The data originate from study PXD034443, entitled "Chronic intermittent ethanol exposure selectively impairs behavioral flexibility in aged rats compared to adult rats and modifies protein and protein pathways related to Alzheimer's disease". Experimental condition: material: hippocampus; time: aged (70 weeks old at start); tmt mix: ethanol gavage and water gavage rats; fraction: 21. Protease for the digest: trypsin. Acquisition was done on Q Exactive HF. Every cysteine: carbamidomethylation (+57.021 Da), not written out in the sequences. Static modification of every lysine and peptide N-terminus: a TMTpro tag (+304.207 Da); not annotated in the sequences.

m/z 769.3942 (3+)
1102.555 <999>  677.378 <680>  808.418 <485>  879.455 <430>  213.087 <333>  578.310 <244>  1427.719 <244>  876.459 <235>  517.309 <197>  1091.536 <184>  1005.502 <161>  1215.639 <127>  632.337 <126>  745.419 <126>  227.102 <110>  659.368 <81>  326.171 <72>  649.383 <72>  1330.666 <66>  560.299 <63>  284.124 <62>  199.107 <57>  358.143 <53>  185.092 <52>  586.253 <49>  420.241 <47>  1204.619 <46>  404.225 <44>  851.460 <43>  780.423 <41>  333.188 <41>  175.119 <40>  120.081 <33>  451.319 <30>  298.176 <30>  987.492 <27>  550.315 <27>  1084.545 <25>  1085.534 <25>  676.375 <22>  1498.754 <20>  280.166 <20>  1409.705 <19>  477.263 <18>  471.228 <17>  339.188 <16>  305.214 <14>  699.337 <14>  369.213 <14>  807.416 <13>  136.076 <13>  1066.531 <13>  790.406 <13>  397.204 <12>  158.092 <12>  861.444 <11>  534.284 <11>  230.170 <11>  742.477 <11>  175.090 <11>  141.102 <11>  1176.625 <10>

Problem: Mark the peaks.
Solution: 175.119 [y(1) +R], 333.188 [y(3) +GT], 404.225 [y(4) +A], 517.309 [y(5) +L], 632.337 [y(6) +D], 745.419 [y(7) +L], 876.459 [y(8) +M], 1005.502 [y(9) +E], 1102.555 [y(10) +P], 1215.639 [y(11) +L], 1330.666 [y(12) +D], 1427.719 [y(13) +P], 1498.754 [y(14) +A], 420.241 [b(1) +N[Deamidated]], 477.263 [b(2) +G], 578.310 [b(3) +T], 677.378 [b(4) +V], 808.418 [b(5) +M], 879.455 [b(6) +A], 1091.536 [b(8) +PD], 1204.619 [b(9) +L], 158.092 [y(1)-NH3], 987.492 [y(9)-H2O], 1084.545 [y(10)-H2O], 1085.534 [y(10)-NH3], 1409.705 [y(13)-H2O], 560.299 [b(3)-H2O], 659.368 [b(4)-H2O], 790.406 [b(5)-H2O], 861.444 [b(6)-H2O], 550.315 [a(3)], 649.383 [a(4)], 780.423 [a(5)], 851.460 [a(6)], 1176.625 [a(9)], 185.092 [int(PD-CO)], 199.107 [int(PE-CO)], 213.087 [int(PD)], 227.102 [int(PE)], 284.124 [int(APD)], 326.171 [int(PDL)], 358.143 [int(PEM)], 471.228 [int(LPEM)], 586.253 [int(PEMLD)], 699.337 [int(PEMLDL)], 305.214 [whole tag]

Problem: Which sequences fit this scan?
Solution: {"N[Deamidated]GTVMAPDLPEMLDLAGTR": "firm, 99%"}

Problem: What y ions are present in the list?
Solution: y1, y3, y4, y5, y6, y7, y8, y9, y10, y11, y12, y13 and y14.

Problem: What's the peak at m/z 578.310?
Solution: m/z 578.310 = b(3); the first 3 residues (NGT), charge 1+.

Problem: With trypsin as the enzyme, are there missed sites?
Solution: No.